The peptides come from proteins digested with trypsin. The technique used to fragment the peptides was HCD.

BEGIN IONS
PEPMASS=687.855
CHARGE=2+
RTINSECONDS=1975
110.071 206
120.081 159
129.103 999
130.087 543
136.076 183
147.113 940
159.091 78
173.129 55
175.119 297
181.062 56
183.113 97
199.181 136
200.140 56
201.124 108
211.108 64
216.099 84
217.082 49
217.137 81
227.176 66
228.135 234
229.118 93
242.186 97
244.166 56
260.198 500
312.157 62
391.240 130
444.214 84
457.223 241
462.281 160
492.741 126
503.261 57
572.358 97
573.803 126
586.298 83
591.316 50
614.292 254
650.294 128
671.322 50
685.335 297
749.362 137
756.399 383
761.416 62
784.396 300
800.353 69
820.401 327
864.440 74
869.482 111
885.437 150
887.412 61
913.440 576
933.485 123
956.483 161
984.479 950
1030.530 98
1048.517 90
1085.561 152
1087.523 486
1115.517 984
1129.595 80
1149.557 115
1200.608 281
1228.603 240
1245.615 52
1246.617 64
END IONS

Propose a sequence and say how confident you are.
IDRNDAVEAMLK - near certain

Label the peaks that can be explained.
129.103 = y1-H2O | 130.087 = y1-NH3 | 147.113 = y1 | 201.124 = a2 | 211.108 = b2-H2O | 229.118 = b2 | 242.186 = y2-H2O | 260.198 = y2 | 391.240 = y3 | 457.223 = b8++ | 462.281 = y4 | 492.741 = b9++ | 573.803 = y10++ | 586.298 = a5 | 591.316 = y5 | 614.292 = b5 | 685.335 = b6 | 756.399 = a7 | 761.416 = y7 | 784.396 = b7 | 913.440 = b8 | 956.483 = a9 | 984.479 = b9 | 1087.523 = a10 | 1115.517 = b10 | 1200.608 = a11 | 1228.603 = b11
Probable second peptide in the scan: LNTDIAVM[Oxidation]NVDR, charge 2, m/z 688.85; its peaks: 175.119 = y1 | 228.135 = b2 | 444.214 = b4 | 503.261 = y4 | 650.294 = y5 | 749.362 = y6 | 820.401 = y7 | 933.485 = y8 | 1048.517 = y9 | 1149.557 = y10